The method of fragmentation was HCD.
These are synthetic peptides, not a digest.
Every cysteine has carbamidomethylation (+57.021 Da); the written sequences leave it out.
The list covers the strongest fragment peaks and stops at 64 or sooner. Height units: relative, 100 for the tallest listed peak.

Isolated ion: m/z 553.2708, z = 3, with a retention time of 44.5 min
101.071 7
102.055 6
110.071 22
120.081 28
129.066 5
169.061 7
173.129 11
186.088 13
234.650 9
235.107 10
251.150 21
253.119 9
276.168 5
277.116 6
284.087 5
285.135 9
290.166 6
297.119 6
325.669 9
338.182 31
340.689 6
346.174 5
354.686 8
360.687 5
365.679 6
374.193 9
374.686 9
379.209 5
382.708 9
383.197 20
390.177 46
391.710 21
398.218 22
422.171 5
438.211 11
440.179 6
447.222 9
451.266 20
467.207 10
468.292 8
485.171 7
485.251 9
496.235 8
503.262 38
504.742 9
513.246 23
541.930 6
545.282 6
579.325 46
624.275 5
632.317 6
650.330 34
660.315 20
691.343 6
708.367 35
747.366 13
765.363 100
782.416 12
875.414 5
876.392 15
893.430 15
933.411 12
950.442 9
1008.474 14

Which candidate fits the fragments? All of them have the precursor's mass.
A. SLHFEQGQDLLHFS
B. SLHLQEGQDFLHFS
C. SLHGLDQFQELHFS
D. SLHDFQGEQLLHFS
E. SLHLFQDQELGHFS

The answer is B. Totals of matched b and y ions: 5 for A, 16 for B, 4 for C, 4 for D and 5 for E.

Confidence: confident
Peak assignments:
  101.071 imm Q
  102.055 imm E
  110.071 imm H
  120.081 imm F
  173.129 a2
  186.088 int(GQ)
  235.107 y2-H2O
  251.150 int(LH)
  253.119 y2
  285.135 int(HF)
  290.166 b5 2+
  325.669 y5 2+
  338.182 b3
  346.174 b6-NH3 2+
  354.686 b6 2+
  374.193 b7-H2O 2+
  374.686 b7-NH3 2+
  379.209 int(HLQ)
  383.197 b7 2+
  390.177 y3
  398.218 int(FLH)
  451.266 b4
  467.207 y8-NH3 2+
  485.251 y4-H2O
  503.262 y4
  504.742 b9 2+
  513.246 int(DFLH)
  579.325 b5
  632.317 y5-H2O
  650.330 y5
  691.343 b6-NH3
  708.367 b6
  765.363 y6
  876.392 y7-NH3
  933.411 y8-NH3
  950.442 y8
  1008.474 b9